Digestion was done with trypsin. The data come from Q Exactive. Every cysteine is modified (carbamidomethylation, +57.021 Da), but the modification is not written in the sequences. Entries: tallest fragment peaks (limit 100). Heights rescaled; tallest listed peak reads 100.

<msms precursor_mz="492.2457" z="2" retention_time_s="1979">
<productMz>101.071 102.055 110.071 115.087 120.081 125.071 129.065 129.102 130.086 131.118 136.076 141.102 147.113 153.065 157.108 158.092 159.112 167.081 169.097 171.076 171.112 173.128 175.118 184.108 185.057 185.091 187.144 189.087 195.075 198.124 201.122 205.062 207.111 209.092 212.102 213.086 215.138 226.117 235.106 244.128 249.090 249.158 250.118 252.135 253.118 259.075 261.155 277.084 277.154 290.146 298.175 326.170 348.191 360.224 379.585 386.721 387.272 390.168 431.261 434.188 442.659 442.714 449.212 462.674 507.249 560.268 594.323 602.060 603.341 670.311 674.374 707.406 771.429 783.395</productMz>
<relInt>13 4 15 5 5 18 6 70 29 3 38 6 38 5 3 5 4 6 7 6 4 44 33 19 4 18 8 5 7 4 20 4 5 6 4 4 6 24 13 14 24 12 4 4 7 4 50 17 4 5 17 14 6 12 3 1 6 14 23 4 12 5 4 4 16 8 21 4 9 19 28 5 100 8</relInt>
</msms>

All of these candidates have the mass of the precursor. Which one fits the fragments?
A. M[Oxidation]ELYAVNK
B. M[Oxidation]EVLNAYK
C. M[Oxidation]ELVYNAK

The answer is A.

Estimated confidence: 0.99
Matched peaks: 129.102: y1-18; 261.155: y2; 147.113: y1; 136.076: Imm-Y; 130.086: y1-17; 249.090: a2; 431.261: y4; 594.323: y5; 277.084: b2; 244.128: y2-17; 390.168: b3; 326.170: b3-64; 360.224: y3; 560.268: b5-64; 348.191: LYA internal; 707.406: y6; 213.086: b2-64; 259.075: b2-18; 102.055: Imm-E